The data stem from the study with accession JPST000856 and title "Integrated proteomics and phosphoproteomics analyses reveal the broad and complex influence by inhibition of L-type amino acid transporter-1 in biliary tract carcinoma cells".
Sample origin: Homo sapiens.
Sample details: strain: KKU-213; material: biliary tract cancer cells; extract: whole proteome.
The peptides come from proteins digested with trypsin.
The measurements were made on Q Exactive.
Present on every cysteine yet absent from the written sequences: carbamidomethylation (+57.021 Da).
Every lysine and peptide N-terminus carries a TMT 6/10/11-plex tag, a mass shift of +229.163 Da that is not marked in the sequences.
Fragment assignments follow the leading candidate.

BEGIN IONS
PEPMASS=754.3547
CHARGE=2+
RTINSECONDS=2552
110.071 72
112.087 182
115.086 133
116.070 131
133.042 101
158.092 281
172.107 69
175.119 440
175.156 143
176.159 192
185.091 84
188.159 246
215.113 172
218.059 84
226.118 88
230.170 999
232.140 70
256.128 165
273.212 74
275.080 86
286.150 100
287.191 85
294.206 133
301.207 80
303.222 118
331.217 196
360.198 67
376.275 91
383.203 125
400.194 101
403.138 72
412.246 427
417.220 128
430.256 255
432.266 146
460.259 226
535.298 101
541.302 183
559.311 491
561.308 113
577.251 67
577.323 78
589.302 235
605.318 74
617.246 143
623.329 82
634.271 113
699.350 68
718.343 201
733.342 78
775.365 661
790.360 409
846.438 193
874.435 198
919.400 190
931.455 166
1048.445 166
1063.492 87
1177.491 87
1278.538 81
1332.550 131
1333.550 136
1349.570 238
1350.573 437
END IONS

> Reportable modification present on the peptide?
None to report.

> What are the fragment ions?
y1 +R (175.12), y2 +G (232.14), y4 +GA (360.20), y5 +G (417.22), y6 +C (577.25), y7 +G (634.27), y8 +V (733.34), y9 +G (790.36), y10 +E (919.40), y11 +E (1048.45), y12 +E (1177.49), b1 +T (331.22), b2 +E (460.26), b3 +E (589.30), b4 +E (718.34), b5 +G (775.37), b6 +V (874.44), b7 +G (931.46), y1-NH3 (158.09), y2-NH3 (215.11), y3-NH3 (286.15), y5-NH3 (400.19), y7-NH3 (617.25), a1 (303.22), a2 (432.27), a3 (561.31), a6 (846.44), GC internal (218.06), GCG internal (275.08), imm. R-NH3 (112.09), imm. C(cam) (133.04), whole tag (230.17)

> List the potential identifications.
TEEEGVGCGGAGR
Confidence: firm